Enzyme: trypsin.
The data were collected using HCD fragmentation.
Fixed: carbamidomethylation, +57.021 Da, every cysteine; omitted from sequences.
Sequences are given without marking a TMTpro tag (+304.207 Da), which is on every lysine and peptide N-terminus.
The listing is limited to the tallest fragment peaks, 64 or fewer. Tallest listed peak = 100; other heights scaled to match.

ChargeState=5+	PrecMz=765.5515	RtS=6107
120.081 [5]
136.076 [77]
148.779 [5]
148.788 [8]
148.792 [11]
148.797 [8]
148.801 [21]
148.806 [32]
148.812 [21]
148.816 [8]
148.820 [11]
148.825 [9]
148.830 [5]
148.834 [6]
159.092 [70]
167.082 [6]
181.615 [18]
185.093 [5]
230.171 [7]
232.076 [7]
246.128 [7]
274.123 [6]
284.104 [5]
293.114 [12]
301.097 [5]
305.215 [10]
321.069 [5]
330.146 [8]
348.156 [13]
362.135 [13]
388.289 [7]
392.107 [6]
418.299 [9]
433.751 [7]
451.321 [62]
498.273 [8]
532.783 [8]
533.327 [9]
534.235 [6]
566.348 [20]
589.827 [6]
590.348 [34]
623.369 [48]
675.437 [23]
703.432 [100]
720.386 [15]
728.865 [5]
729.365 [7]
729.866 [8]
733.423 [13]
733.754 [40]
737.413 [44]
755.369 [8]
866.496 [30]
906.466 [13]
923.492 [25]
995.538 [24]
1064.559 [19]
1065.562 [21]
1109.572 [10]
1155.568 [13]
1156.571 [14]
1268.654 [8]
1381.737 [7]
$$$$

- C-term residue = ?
  It is lysine (K).

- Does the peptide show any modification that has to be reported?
  None.

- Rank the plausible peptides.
  LDGLYECILCACCSTSCPSYWWNGDK [99%]

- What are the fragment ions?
  immonium Y = 136.076; immonium W = 159.092; int. PS-H2O = 167.082; int. PS = 185.093; int. CA = 232.076; int. CI-CO = 246.128; int. CI = 274.123; int. YE = 293.114; tag ion = 305.215; int. CC = 321.069; int. PSY-H2O = 330.146; int. PSY = 348.156; int. CAC = 392.107; b1 = 418.299; y1 = 451.321; b2 = 533.327; int. PSYW = 534.235; y2 = 566.348; b3 = 590.348; y3 = 623.369; a4 = 675.437; b4 = 703.432; y4-NH3 = 720.386; y9++ = 728.865; y9++ isotope = 729.365; y9++ 2nd isotope = 729.866; y4 = 737.413; b5 = 866.496; y5-NH3 = 906.466; y5 = 923.492; b6 = 995.538; y6 = 1109.572; b7 = 1155.568; b7 isotope = 1156.571; b8 = 1268.654; b9 = 1381.737

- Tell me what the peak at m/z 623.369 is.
  Identity of m/z 623.369: y3 - the last 3 residues (GDK), charge 1+.